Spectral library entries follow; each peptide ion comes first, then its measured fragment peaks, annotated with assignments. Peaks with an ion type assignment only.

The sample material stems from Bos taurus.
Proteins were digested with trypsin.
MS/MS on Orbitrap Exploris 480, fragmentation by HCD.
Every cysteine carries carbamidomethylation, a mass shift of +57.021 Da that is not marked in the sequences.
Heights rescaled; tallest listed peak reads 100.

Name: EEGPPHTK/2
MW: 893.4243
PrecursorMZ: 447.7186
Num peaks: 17
110.07 26 H immonium
129.10 100 y1-H2O
130.09 59 y1-NH3
147.11 87 y1
231.10 22 a2
241.08 19 b2-H2O
248.16 12 y2
290.17 11 y5++
318.68 7 y6++
367.21 5 y3-H2O
385.22 7 y3
389.19 5 int(GPPH)
464.26 8 y4-H2O
482.27 31 y4
579.32 15 y5
618.34 7 y6-H2O
636.35 30 y6
Conf.: 99%

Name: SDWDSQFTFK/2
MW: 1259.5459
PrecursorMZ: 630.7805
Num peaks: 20
120.08 27 F immonium
129.10 24 y1-H2O
130.09 12 y1-NH3
147.11 27 y1
159.09 100 W immonium
175.07 16 a2
203.07 13 b2
294.18 12 y2
331.12 3 int(DSQ)
371.14 3 b3-H2O
389.14 4 b3
395.23 13 y3
521.24 10 y8-NH3++
542.30 12 y4
653.33 4 y5-NH3
670.36 5 y5
757.39 23 y6
854.41 5 y7-H2O
872.41 39 y7
1058.49 15 y8
Conf.: 99%

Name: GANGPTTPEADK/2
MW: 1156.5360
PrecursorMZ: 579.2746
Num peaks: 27
129.07 32 b2
129.10 39 y1-H2O
130.09 12 y1-NH3
147.11 22 y1
225.10 6 b3-H2O
226.08 13 b3-NH3
243.11 8 b3
244.13 71 y2-H2O
256.13 7 int(GPT)
262.14 14 y2
283.10 5 b4-NH3
298.14 9 int(PEA)
300.13 14 b4
333.18 22 y3
413.17 18 int(PEAD)
429.71 24 y8++
506.24 6 y10-H2O++
541.26 5 y5-H2O
559.27 100 y5
570.27 4 parent-H2O++
642.31 5 y6-H2O
660.32 36 y6
761.37 24 y7
858.42 47 y8
915.44 33 y9
1012.46 12 y10-NH3
1029.48 5 y10
Conf.: 99%